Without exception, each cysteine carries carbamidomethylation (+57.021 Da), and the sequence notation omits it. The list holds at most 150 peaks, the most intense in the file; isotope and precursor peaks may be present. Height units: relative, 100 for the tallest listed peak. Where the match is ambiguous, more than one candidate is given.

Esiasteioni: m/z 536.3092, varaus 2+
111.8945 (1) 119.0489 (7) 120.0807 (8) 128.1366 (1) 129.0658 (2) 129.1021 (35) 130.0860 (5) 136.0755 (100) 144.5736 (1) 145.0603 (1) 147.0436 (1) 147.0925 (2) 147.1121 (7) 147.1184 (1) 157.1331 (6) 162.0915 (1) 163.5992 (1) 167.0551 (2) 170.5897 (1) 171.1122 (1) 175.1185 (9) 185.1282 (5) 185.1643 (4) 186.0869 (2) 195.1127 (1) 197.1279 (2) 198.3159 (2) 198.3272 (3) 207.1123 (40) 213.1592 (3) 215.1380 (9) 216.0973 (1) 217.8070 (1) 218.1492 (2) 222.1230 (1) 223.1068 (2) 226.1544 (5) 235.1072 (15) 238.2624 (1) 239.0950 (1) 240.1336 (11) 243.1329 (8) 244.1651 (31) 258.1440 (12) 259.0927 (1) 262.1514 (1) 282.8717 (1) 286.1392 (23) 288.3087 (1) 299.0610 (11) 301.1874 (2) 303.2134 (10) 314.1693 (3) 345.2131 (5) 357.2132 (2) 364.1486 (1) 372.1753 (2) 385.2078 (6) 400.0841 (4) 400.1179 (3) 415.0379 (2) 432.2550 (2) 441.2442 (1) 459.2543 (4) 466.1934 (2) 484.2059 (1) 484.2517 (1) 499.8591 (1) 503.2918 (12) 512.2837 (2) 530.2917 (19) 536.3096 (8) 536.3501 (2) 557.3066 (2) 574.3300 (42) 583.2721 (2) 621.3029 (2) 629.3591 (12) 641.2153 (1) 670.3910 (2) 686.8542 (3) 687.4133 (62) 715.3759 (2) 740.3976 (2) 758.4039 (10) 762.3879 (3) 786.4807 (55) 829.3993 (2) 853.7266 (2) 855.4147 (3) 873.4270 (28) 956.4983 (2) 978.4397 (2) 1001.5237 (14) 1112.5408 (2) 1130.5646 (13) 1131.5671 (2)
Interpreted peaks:
mz,ion
145.0603,a2
175.1185,y1
258.1440,a3
286.1392,b3
303.2134,y2
357.2132,a4
385.2078,b4
432.2550,y3
503.2918,y4
536.3096,precursor^2
557.3066,y5-NH3
574.3300,y5
670.3910,y6-NH3
687.4133,y6
786.4807,y7
Hits:
  DGIVLAAEKR | 0.99
PTMs: none; Elemental formula: C46H82N14O15; Monoisotopic mass: 1070.6084 Da; Explained intensity: 33%; Protein: Proteasome subunit alpha type (G4M183); Protein positions: 41-50; Residues whose order the peaks leave open: D1-I3
Apparently also in the isolation window: YALEEKDEVANTPK, charge 3, m/z 536.27; its peaks: y1 147.1121, b2 235.1072, y2 244.1651, y3 345.2131, y4 459.2543, y5 530.2917, y6 629.3591, y7 758.4039, y8 873.4270, b8 978.4397, y9 1001.5237, y10 1130.5646

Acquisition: The origin of the sample is Schistosoma mansoni. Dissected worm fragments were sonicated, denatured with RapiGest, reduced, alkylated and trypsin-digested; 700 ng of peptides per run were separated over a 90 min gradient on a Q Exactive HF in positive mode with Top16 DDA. Sample conditions: material: esophageal fragment of adult worm; time: adult, 45 days after mouse infection. Digestion was done with trypsin. Data acquired on Q Exactive HF.